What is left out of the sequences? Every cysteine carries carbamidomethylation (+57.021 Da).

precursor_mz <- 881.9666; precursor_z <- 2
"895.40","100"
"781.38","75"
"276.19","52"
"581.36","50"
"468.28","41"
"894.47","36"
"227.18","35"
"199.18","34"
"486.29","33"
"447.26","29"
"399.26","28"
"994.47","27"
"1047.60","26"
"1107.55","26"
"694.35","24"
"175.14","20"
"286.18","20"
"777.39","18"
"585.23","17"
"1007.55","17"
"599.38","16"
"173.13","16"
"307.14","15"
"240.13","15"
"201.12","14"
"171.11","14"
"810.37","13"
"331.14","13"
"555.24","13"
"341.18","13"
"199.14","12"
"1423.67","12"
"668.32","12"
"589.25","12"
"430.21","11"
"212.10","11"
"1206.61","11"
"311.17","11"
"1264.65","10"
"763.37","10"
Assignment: ILLGCVIVPNVYDCK [99%]
Modifications: only the fixed ones; Calculated mass: 1761.9157 Da; Error: +1.6 ppm; Share of listed intensity explained: 32%; Backbone bonds with an ion: 8 of 14; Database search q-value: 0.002; Cleavage: one end was not made by the enzyme; Order not fixed by the main ion series: G4-C5, P9-V11, Y12-D13, C14-K15
Fragment ions: a2 = 199.18, b2 = 227.18, y2 = 307.14, internal-VPN = 311.17, internal-LGC = 331.14, internal-LGCV = 430.21, y4 = 585.23, y7 = 895.40, y8 = 994.47, y9 = 1107.55, y10 = 1206.61, y12 = 1423.67

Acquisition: In terms of species, the sample is from Mustela nigripes. Recorded for this sample: material: semen (pooled by diet group); method: C18 nanoLC 60 min, Orbitrap Exploris 480, data-dependent acquisition. Protein digestion was performed with trypsin.